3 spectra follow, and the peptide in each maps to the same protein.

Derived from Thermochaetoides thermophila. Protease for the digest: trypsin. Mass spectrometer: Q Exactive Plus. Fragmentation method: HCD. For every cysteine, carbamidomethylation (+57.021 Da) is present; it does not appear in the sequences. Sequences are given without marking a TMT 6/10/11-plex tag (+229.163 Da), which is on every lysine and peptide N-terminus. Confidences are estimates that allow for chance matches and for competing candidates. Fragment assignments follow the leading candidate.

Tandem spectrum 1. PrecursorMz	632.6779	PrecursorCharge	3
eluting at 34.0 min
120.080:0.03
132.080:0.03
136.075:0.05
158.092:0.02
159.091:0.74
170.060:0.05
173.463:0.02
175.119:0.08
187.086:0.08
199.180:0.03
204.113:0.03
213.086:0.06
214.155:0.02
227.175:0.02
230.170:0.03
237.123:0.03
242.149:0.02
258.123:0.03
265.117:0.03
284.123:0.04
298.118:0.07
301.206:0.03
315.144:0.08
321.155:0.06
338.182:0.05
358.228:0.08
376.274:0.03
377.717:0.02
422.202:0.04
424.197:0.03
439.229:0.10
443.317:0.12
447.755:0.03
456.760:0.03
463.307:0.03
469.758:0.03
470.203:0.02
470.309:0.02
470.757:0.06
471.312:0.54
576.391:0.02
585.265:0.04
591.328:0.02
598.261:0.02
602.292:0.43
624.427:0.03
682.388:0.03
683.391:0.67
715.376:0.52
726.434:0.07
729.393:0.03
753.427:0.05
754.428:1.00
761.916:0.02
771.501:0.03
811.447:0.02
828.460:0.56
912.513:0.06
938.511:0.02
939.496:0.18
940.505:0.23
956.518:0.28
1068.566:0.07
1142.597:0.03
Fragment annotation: {"y1 +R": 175.119, "y2 +Y": 338.182, "y3 +T": 439.229, "y4 +Y": 602.292, "y5 +I": 715.376, "y6 +L": 828.460, "y7 +Q": 956.518, "y8 +W": 1142.597, "b1 +A": 301.206, "b2 +G": 358.228, "b3 +I": 471.312, "b5 +PD": 683.391, "b6 +A": 754.428, "b7 +W": 940.505, "b8 +Q": 1068.566, "y1-NH3": 158.092, "y2-NH3": 321.155, "y3-NH3": 422.202, "y4-NH3": 585.265, "y7-H2O": 938.511, "y7-NH3": 939.496, "y7-H2O++": 469.758, "a3": 443.317, "a6": 726.434, "a7": 912.513, "int(LI-CO)": 199.180, "int(PD)": 213.086, "int(QL-CO)": 214.155, "int(LI)": 227.175, "int(YT-CO)": 237.123, "int(QL)": 242.149, "int(AW)": 258.123, "int(YT)": 265.117, "int(PDA)": 284.123, "int(WQ)": 315.144, "int(PDAW)": 470.203, "int(PDAWQ)": 598.261, "imm Y": 136.075, "imm W": 159.091, "intact tag": 230.170}
Best hit: AGIPDAWQLIYTYR
Confidence in the match: 99%
Alternatives: none in contention

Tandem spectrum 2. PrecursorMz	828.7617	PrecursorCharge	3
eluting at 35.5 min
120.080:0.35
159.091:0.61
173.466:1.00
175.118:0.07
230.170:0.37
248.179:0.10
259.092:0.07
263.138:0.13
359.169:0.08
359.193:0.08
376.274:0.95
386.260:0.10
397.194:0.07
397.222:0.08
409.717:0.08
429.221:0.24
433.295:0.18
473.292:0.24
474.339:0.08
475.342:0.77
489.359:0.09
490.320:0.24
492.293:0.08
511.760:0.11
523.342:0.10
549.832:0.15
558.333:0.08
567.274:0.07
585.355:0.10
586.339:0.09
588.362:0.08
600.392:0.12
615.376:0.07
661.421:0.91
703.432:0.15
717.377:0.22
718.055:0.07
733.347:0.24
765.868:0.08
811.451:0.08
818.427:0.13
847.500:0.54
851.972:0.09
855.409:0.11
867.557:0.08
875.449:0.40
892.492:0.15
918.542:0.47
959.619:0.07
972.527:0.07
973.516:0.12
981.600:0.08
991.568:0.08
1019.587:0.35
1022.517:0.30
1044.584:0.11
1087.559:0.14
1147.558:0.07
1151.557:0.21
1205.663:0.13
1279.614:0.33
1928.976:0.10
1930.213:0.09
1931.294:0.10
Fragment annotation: {"y1 +K": 376.274, "y2 +V": 475.342, "y3 +W": 661.421, "y4 +W": 847.500, "y5 +A": 918.542, "y6 +T": 1019.587, "y7 +W": 1205.663, "b2 +GV": 386.260, "b3 +S": 473.292, "b5 +PM[Oxidation]": 717.377, "b6 +T": 818.427, "b7 +G": 875.449, "b8 +F": 1022.517, "b9 +E": 1151.557, "b10 +Q": 1279.614, "b7-CH4SO": 811.451, "b9-CH4SO": 1087.559, "int(WTA)": 359.169, "imm F": 120.080, "imm W": 159.091, "intact tag": 230.170}
Best hit: GVSPM[Oxidation]TGFEQWTAWWVK
Confidence in the match: 99%
Alternatives: none in contention

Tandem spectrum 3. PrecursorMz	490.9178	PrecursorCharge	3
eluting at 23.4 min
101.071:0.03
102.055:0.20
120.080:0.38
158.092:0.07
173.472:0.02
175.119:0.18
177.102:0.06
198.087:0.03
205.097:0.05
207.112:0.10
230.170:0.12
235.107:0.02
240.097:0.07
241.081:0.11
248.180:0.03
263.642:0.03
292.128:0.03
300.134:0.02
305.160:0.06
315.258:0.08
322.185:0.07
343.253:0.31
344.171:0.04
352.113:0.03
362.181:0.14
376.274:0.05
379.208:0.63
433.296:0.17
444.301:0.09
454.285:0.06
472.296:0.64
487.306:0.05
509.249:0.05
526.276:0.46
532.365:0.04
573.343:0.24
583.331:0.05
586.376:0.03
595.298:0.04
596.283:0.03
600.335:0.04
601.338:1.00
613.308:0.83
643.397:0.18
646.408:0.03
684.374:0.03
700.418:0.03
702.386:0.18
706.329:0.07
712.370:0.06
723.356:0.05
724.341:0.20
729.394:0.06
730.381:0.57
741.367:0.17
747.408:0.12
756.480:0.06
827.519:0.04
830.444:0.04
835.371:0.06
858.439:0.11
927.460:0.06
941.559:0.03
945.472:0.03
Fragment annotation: {"y1 +R": 175.119, "y2 +F": 322.185, "y3 +G": 379.208, "y4 +F": 526.276, "y4++": 263.642, "y5 +S": 613.308, "y6 +Q": 741.367, "b1 +L": 343.253, "b2 +E": 472.296, "b3 +E": 601.338, "b4 +E": 730.381, "b5 +Q": 858.439, "b6 +S": 945.472, "y1-NH3": 158.092, "y2-NH3": 305.160, "y3-NH3": 362.181, "y4-NH3": 509.249, "y5-H2O": 595.298, "y5-NH3": 596.283, "y6-H2O": 723.356, "y6-NH3": 724.341, "b2-H2O": 454.285, "b3-H2O": 583.331, "b4-H2O": 712.370, "b6-H2O": 927.460, "a1": 315.258, "a2": 444.301, "a3": 573.343, "a4": 702.386, "a5": 830.444, "int(FG-CO)": 177.102, "int(FG)": 205.097, "int(SF-CO)": 207.112, "int(SF)": 235.107, "int(SFG)": 292.128, "imm Q": 101.071, "imm E": 102.055, "imm F": 120.080, "intact tag": 230.170}
Best hit: LEEEQSFGFR
Confidence in the match: 99%
Alternatives: none in contention
Probable second peptide in the scan: SGIVGLANVGK, 3+, precursor 491.64. Ions: y1 376.274, y2 433.296, b3 487.306, y3 532.365, b4 586.376, b5 643.397, y4 646.408, b6 756.480, b7 827.519, b8 941.559

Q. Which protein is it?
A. Uncharacterized protein (CTHT_0064040, G0SEK2, Chaetomium thermophilum).

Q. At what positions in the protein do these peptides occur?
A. AGIPDAWQLIYTYR (111-124), LEEEQSFGFR (125-134), GVSPMTGFEQWTAWWVK (170-186).

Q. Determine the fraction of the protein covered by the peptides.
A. Coverage 18% (41/223 residues).